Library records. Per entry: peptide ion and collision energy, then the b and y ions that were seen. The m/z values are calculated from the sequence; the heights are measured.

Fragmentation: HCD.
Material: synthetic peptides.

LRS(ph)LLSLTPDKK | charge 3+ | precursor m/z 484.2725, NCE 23
147.113 4 y1
244.147 20 y4^2
275.208 33 y2
294.671 15 y5^2
332.183 2 b5^2
351.213 9 y6^2
375.699 12 b6^2
390.235 4 y3
394.729 26 y7^2
432.241 5 b7^2
437.191 2 b3
451.271 10 y8^2
482.765 27 b8^2
487.287 100 y4
550.275 4 b4
588.335 47 y5
588.805 9 b10^2
591.312 2 y10^2
663.359 24 b5
701.419 15 y6
750.391 13 b6
788.451 25 y7
863.475 19 b7
964.523 8 b8

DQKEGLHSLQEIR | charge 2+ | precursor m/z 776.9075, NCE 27
175.119 25 y1
288.203 38 y2
501.230 12 b4
655.365 62 y11^2
719.394 100 y12^2
745.420 38 y6
808.395 25 b7
882.479 50 y7
1052.585 50 y9
1181.627 25 y10

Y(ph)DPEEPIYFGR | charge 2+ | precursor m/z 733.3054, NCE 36
175.119 7 y1
232.140 8 y2
359.064 2 b2
376.708 2 y6^2
379.209 11 y3
456.117 2 b3
542.272 14 y4
554.277 4 y9^2
585.159 3 b4
655.356 5 y5
714.202 3 b5
752.409 100 y6
881.452 30 y7
1010.494 16 y8
1107.547 13 y9

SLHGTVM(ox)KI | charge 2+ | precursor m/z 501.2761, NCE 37
132.102 18 y1
201.123 21 b2
260.197 85 y2
304.178 39 y5^2
338.182 100 b3
395.204 86 b4
401.218 70 y7^2
407.232 33 y3
435.729 3 b8^2
457.760 3 y8^2
496.251 57 b5
506.301 9 y4
595.320 62 b6
607.348 18 y5
664.370 37 y6
742.355 25 b7
801.429 21 y7